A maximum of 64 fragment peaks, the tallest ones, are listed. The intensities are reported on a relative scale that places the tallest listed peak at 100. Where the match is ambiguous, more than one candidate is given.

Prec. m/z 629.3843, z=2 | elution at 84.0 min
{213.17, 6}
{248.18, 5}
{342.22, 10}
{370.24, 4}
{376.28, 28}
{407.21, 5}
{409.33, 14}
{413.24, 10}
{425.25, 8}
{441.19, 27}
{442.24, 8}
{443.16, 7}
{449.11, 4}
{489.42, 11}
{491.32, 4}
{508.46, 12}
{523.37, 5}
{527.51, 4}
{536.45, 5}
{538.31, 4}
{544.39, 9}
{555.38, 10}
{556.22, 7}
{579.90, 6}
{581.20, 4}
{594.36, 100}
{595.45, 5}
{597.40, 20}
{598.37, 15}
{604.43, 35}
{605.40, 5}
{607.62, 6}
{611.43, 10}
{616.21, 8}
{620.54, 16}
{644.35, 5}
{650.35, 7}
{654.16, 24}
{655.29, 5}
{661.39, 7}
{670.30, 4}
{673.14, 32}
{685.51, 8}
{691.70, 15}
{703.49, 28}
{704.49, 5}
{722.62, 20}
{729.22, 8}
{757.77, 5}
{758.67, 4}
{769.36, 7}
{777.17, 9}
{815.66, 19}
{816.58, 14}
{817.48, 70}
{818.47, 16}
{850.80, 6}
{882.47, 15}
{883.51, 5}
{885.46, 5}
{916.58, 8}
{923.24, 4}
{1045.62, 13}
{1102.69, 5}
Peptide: LEAQLVDLK(+229.16)
Chance of being right: 99%
Error: -0.2 ppm
Explained intensity: 27%
Bond coverage: 6 of 8
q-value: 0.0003
Source protein: Golgi-associated PDZ and coiled-coil motif-containing protein (GOPC, Q9HD26)
Organism: Homo sapiens
Order taken from the database: L1-E2, A3-Q4
Fragment matches:
y1	376.28
y2	489.42
y3	604.43
y4	703.49
y5	816.58
y7^2+	508.46
b4	442.24
b5	555.38
b7	769.36
b8	882.47
y4-H2O	685.51
b4-NH3	425.25
b5-NH3	538.31
precursor-H2O^2+	620.54
y3 M+1	605.40
y4 M+1	704.49
b8 M+1	883.51

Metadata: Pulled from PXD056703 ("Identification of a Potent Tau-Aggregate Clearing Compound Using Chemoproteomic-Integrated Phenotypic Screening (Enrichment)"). Organism(s): Homo sapiens. Sample details: strain: SH-SY5Y; material: cell lysate; extract: streptavidin enrichment of probe-labelled proteins. The protease used was trypsin. Tandem mass spectra were obtained on Orbitrap Fusion Lumos by means of CID fragmentation. Low-resolution MS/MS; allow 0.5 m/z on fragment masses.